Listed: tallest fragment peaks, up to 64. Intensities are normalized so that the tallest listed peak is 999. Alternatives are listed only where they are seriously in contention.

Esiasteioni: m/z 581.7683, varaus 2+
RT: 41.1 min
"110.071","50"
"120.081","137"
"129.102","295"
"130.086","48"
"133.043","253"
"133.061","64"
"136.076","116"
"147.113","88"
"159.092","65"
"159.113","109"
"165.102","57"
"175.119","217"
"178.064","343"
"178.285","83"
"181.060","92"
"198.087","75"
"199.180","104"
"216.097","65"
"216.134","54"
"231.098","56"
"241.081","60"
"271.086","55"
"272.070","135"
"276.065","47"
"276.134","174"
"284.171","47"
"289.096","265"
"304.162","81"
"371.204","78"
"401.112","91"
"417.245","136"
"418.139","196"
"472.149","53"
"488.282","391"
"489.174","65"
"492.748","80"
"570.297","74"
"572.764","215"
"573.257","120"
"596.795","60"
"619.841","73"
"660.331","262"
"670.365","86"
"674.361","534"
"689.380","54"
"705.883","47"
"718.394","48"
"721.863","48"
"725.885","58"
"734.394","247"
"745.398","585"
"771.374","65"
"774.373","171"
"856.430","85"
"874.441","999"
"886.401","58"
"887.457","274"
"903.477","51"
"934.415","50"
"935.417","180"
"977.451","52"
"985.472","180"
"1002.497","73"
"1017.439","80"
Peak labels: 175.119 [y1 +R]; 304.162 [y2 +E]; 417.245 [y3 +L]; 488.282 [y4 +A]; 674.361 [y5 +W]; 745.398 [y6 +A]; 874.441 [y7 +E]; 1002.497 [y8 +Q]; 289.096 [b2 +C(+57.02)Q]; 418.139 [b3 +E]; 489.174 [b4 +A]; 856.430 [y7-H2O]; 985.472 [y8-NH3]; 492.748 [y8-H2O++]; 271.086 [b2-H2O]; 272.070 [b2-NH3]; 401.112 [b3-NH3]; 472.149 [b4-NH3]; 133.043 [a1]; 572.764 [precursor-H2O++]; 573.257 [precursor-NH3++]; 159.092 [imm(W)]
Leading candidate: C(+57.02)QEAWALER [99%]
Mods: carbamidomethylation on C1
Elemental formula: C49H75N15O16S
Matched intensity: 53%
Protein: Rho family-interacting cell polarization regulator 1 (RIPOR1, Q6ZS17)
Stretches of unproven order: none

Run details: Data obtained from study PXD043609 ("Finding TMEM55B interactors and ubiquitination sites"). The sample was taken from Homo sapiens. The sample: strain: U2OS; material: cells; genotype: overexpression of TMEM55B-GFP; extract: GFP immunoprecipitation, gel bands. Proteins were cut into peptides with trypsin. The fragmentation method was HCD, and the measurements were made on Orbitrap Fusion Lumos.